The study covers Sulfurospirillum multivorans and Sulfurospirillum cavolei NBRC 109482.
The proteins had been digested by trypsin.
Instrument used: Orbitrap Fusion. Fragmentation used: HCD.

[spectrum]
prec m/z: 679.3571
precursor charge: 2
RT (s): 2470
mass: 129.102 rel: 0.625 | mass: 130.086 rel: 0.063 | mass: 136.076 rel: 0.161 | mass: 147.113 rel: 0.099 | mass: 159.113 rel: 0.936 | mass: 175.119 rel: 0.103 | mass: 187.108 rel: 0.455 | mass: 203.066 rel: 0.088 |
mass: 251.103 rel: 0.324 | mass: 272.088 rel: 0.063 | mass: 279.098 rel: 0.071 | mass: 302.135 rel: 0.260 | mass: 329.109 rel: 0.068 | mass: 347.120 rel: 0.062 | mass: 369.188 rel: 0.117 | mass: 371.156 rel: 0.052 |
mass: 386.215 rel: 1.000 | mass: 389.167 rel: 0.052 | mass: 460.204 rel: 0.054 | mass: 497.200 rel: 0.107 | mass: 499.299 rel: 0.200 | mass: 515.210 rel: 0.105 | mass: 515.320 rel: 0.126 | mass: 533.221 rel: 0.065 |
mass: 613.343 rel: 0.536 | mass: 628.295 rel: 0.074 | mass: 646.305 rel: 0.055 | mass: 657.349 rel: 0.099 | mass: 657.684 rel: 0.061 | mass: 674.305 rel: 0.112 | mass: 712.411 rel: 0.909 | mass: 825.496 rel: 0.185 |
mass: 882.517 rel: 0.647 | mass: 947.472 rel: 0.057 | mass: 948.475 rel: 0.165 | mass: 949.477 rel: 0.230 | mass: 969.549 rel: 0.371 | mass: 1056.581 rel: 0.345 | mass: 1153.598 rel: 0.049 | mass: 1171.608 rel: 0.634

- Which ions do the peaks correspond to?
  {"175.119": "y1", "386.215": "y3", "499.299": "y4", "613.343": "y5", "712.411": "y6", "825.496": "y7", "882.517": "y8", "969.549": "y9", "1056.581": "y10", "1171.608": "y11", "187.108": "b2", "302.135": "b3", "389.167": "b4", "533.221": "b6", "646.305": "b7", "369.188": "y3-NH3", "1153.598": "y11-H2O", "371.156": "b4-H2O", "515.210": "b6-H2O", "628.295": "b7-H2O", "159.113": "a2", "203.066": "internal-DS", "347.120": "internal-DSSG"}

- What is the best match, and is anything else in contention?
  SVDSSGIVNIPNR - 0.99

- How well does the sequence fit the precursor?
  From the calculated m/z, 679.3571, an error of -0.1 ppm follows.

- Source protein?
  Cell division protein FtsA (ftsA, A0A2D3WFP3, Sulfurospirillum cavolei), residues 85 to 97; it is shared, with other genes numbering 1.

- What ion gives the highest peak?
  The peak at m/z 386.215 belongs to y3, i.e. the last 3 residues (PNR), charge 1+.

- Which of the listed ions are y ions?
  y1, y3, y4, y5, y6, y7, y8, y9, y10 and y11.